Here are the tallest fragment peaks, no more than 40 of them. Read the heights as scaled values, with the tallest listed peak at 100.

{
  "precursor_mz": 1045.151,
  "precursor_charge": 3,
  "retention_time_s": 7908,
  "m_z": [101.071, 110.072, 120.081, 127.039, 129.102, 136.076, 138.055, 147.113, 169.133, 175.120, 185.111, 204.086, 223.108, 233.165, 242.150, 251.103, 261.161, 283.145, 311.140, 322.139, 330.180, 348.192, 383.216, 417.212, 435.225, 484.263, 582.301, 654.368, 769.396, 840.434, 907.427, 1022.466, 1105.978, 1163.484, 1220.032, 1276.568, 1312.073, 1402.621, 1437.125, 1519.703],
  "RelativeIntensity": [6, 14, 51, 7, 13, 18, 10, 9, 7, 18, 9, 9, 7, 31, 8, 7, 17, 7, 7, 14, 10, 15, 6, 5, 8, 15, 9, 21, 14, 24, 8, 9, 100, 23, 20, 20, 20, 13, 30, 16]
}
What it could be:
1. FLSYALIDPSHEGTAEGMENMADAVTHAR, probability 0.99
Elemental formula: C134H205N37O46S2 | Theoretical neutral mass: 3132.4281 Da | Share of listed intensity explained: 77% | Cleavages seen: 13 of 28 | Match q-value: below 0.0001
Peak identities: {"imm. H": 110.072, "imm. F": 120.081, "imm. Y": 136.076, "y1+": 175.120, "int. SY-CO": 223.108, "a2+": 233.165, "int. SY": 251.103, "b2+": 261.161, "int. SYA": 322.139, "b3-H2O+": 330.180, "b3+": 348.192, "y3+": 383.216, "int. LSYA": 435.225, "y4+": 484.263, "b5+": 582.301, "y6+": 654.368, "y7+": 769.396, "y8+": 840.434, "y21++": 1105.978, "y22++": 1163.484, "y23++": 1220.032, "y24++": 1276.568, "y13+": 1402.621, "y27++": 1437.125}

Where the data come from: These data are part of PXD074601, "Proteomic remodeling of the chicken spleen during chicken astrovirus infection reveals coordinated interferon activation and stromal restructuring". Sample organism: Gallus gallus. Experimental condition: strain: specific-pathogen-free White Leghorn; material: spleen; time: 4 days post-infection. Cleavage enzyme: trypsin. Instrument = Q Exactive.